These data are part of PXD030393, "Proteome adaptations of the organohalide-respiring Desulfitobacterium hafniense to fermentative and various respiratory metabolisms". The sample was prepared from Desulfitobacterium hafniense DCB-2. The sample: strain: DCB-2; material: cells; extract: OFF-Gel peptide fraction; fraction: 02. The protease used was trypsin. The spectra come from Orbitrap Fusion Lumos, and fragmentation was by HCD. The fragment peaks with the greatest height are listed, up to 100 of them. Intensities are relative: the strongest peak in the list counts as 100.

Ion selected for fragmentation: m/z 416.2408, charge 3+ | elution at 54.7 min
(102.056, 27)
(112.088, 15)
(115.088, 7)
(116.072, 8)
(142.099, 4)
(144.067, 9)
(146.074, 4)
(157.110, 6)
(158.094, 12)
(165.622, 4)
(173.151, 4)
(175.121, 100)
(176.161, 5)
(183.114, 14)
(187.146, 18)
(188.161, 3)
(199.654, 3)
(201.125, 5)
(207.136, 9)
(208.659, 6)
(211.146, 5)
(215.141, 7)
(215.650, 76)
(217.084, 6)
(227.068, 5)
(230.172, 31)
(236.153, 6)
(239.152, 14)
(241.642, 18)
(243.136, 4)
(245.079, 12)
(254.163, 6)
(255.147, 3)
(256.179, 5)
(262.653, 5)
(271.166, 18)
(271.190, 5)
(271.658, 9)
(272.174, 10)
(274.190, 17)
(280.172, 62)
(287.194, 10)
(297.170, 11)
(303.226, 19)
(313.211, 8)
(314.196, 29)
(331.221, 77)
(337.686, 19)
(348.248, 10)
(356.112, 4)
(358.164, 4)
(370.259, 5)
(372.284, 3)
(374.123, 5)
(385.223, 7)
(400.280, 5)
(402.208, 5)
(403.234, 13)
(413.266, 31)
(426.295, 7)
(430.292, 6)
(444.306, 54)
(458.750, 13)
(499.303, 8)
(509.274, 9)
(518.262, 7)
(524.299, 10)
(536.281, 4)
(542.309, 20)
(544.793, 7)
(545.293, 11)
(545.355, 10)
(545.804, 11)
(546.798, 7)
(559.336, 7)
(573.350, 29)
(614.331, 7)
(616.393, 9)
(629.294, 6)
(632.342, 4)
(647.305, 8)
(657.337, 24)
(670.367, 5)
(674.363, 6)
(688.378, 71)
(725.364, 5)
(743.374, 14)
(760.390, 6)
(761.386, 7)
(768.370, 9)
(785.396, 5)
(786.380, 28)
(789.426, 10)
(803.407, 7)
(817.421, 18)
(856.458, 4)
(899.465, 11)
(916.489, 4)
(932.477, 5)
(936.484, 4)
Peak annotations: 175.121 y1 | 430.292 y3 | 215.650 y3^2 | 559.336 y4 | 280.172 y4^2 | 674.363 y5 | 337.686 y5^2 | 803.407 y6 | 402.208 y6^2 | 458.750 y7^2 | 331.221 b1 | 444.306 b2 | 573.350 b3 | 688.378 b4 | 817.421 b5 | 916.489 b6 | 157.110 y1-18 | 158.094 y1-17 | 313.211 y2-18 | 314.196 y2-17 | 413.266 y3-17 | 207.136 y3-17^2 | 542.309 y4-17 | 271.166 y4-18^2 | 271.658 y4-17^2 | 657.337 y5-17 | 785.396 y6-18 | 786.380 y6-17 | 899.465 y7-17 | 426.295 b2-18 | 670.367 b4-18 | 303.226 a1 | 545.355 a3 | 789.426 a5 | 215.141 internal IE-28 | 217.084 internal ED-28 | 227.068 internal ED-18 | 243.136 internal IE | 245.079 internal ED | 256.179 internal VR | 356.112 internal EDE-18 | 358.164 internal IED | 374.123 internal EDE | 385.223 internal EVR | 102.056 E immonium | 112.088 R-17 immonium | 230.172 intact tag
Top hit: (+229.16)-TIEDEVRR, secure, 99%
Mods: a TMT 6/10/11-plex tag on the N-terminus
Intensity explained: 70%
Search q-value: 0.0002
Source protein: Transcriptional regulator, TetR family (Dhaf_4522, B8FWM5)
Residues: 127-134
Precursor neutral mass: 1245.701 Da
Order not fixed by the main ion series: none